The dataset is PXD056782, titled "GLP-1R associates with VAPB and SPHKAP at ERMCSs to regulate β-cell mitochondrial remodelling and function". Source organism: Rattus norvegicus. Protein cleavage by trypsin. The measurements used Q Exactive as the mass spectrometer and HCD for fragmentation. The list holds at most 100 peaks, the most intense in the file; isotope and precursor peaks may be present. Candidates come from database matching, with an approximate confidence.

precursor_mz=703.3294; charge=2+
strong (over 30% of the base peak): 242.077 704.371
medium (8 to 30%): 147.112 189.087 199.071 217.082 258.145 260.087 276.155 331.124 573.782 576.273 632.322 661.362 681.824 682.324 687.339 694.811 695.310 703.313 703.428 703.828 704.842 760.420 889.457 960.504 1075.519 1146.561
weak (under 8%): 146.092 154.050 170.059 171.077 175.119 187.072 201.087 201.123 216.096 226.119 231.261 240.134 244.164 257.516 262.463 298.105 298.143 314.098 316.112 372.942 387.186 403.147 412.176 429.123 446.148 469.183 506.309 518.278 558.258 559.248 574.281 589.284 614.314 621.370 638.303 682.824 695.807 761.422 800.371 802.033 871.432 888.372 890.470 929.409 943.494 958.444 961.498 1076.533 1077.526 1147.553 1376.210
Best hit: [Carbamyl]-SEADAEKNLEEK
ID confidence: 90%
Elemental formula: C56H92N16O26
Monoisotopic mass: 1404.6369 Da
Matched intensity: 42%
Cleavages seen: 10 of 11
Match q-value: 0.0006
Neutral mass: 1404.644 Da
Fragment matches: y1 at 147.112; AD internal at 187.072; EA internal at 201.087; b2-H2O at 242.077; y2-H2O at 258.145; b2 at 260.087; y2 at 276.155; EAD-H2O internal at 298.105; EAD internal at 316.112; b3 at 331.124; y3-H2O at 387.186; b4 at 446.148; y4 at 518.278; y10++ at 573.782; y10++ isotope at 574.281; y5-H2O at 614.314; y5 at 632.322; y11++ at 638.303; prec-NH3++ at 694.811; prec-NH3++ isotope at 695.310; prec-NH3++ 2nd isotope at 695.807; y6 at 760.420; y6 isotope at 761.422; b8 at 888.372; y7 at 889.457; y8 at 960.504; y9 at 1075.519; y10 at 1146.561